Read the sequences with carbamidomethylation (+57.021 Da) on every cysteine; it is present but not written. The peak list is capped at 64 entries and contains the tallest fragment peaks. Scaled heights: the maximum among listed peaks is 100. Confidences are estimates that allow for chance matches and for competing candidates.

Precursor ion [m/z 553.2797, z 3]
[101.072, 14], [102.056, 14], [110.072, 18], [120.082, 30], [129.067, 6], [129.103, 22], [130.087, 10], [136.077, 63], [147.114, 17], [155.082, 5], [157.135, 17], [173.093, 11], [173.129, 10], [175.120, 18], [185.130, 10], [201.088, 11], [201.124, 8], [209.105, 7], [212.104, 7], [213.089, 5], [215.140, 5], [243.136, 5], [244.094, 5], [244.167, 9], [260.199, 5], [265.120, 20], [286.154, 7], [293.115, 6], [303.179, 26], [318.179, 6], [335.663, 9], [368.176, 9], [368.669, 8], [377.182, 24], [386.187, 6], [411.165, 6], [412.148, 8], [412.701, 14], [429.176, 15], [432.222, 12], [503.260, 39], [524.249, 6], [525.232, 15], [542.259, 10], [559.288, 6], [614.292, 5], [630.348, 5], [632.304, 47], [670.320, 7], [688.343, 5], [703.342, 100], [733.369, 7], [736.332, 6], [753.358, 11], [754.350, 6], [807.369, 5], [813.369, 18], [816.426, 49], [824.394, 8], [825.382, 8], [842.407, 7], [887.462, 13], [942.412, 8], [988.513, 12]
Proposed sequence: QN(deam)ANLQTAIAEAEQR (confidence 0.90); QNAN(deam)LQTAIAEAEQR (confidence 0.05)
Modified residues: deamidation on N2 | Theoretical neutral mass: 1656.8067 Da | Precursor mass error: +6.4 ppm | Cleavages seen: 12 of 14 | Protein match: Keratin, type II cytoskeletal 2 oral (KRT76, Q01546) | Species: Homo sapiens
Peak identities (best match): {"703.34": "y6", "816.43": "y7", "632.30": "y5", "503.26": "y4", "303.18": "y2", "175.12": "y1", "157.14": "internal-AI-CO", "429.18": "b4", "525.23": "b5-NH3", "101.07": "a1", "102.06": "E immonium", "887.46": "y8", "432.22": "y3", "988.51": "y9", "753.36": "b7-H2O", "173.09": "internal-TA", "201.09": "internal-AE", "542.26": "b5", "185.13": "internal-AI", "825.38": "b8-NH3", "412.15": "b4-NH3", "824.39": "b8-H2O", "286.15": "y2-NH3", "842.41": "b8", "670.32": "b6", "524.25": "b5-H2O", "411.17": "b4-H2O", "614.29": "y5-H2O", "244.09": "b2", "155.08": "internal-TA-H2O"}

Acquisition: Sample: Homo sapiens. Sample conditions: material: saliva; clinical group: healthy. Enzyme used for proteolysis: trypsin. Peptides were fragmented with HCD.